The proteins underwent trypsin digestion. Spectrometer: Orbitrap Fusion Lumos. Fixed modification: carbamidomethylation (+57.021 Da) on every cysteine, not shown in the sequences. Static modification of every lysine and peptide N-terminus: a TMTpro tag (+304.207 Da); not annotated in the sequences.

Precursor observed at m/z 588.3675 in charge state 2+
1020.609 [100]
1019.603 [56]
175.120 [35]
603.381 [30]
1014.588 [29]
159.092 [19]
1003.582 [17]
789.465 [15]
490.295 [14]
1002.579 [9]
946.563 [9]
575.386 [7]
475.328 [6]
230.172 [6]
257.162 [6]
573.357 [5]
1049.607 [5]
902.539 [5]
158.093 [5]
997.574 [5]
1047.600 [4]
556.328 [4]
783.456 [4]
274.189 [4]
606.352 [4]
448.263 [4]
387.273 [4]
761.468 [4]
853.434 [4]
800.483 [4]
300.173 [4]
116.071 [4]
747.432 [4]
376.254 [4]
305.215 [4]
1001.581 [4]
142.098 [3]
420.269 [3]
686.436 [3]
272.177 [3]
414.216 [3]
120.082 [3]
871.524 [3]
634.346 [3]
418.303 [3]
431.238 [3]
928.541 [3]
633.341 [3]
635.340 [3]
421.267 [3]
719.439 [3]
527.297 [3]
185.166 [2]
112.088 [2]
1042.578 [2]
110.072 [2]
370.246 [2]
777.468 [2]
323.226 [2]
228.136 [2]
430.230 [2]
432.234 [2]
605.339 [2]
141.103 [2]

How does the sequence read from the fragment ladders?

Neutral mass 1174.720 Da (precursor m/z 588.3675, 2+).

Here is the y series, read from the C-terminus and starting from water plus a proton (19.018):
y1 175.120: +156.102 = R
y2 274.189: +99.069 = V
y3 387.273: +113.084 = L/I
y4 573.357: +186.084 = W
y5 686.436: +113.079 = L/I
y6 800.483: +114.047 = N
Delta (MH+ - last y): 375.24 = A with the terminal +304.21

From a start of one proton (1.007), the b ions read from the N-terminal end:
b1 376.254: +375.247 = A with the terminal +304.21
b2 490.295: +114.041 = N
b3 603.381: +113.086 = L/I
b4 789.465: +186.084 = W
b5 902.539: +113.074 = L/I
Gap from the last b ion to MH+ - H2O: 255.18 = a gap that may be R + V (this step gives no order)

Calculated mass 1174.715 Da; matched peptide ANIWLVR. Note that the steps do not separate L from I.

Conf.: almost certain
Fragment annotation:
ion	m/z
R-NH3 immonium	112.09
y1-NH3	158.09
W immonium	159.09
y1	175.12
y2-NH3	257.16
y2	274.19
tag ion	305.22
y3-NH3	370.25
b1	376.25
y3	387.27
internal-NIW	414.22
b2	490.30
internal-NIWL	527.30
y4-NH3	556.33
y4	573.36
a3	575.39
b3	603.38
y5	686.44
a4	761.47
y6-NH3	783.46
b4	789.47
y6	800.48
b5	902.54